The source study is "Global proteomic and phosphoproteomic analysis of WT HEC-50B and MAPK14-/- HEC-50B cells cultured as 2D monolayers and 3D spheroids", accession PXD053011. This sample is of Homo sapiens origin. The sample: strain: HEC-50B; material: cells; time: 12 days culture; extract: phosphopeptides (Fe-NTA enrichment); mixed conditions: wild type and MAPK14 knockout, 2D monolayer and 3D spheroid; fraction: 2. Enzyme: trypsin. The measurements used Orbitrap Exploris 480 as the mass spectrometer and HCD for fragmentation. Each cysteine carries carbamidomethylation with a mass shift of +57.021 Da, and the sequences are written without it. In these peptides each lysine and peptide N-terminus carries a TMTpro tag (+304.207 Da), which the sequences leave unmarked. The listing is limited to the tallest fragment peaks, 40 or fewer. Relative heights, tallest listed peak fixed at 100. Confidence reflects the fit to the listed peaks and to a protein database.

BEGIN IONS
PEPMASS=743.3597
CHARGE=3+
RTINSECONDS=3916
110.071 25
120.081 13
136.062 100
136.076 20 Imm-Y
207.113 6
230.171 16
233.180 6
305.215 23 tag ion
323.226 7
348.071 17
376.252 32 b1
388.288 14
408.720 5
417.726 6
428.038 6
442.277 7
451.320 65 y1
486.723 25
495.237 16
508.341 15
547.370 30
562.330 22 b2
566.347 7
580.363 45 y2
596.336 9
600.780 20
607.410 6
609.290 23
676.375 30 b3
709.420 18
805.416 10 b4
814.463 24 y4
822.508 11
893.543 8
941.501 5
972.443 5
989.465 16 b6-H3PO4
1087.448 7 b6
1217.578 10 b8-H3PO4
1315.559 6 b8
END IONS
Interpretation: AWNES[Phospho]DLDVAYEK
Confidence: very likely
Not ruled out: n/a
Mods: phosphorylation on S5
Precursor neutral mass: 2227.057 Da
Residues the ladder does not order: S5-D6, L7-D8, A10-Y11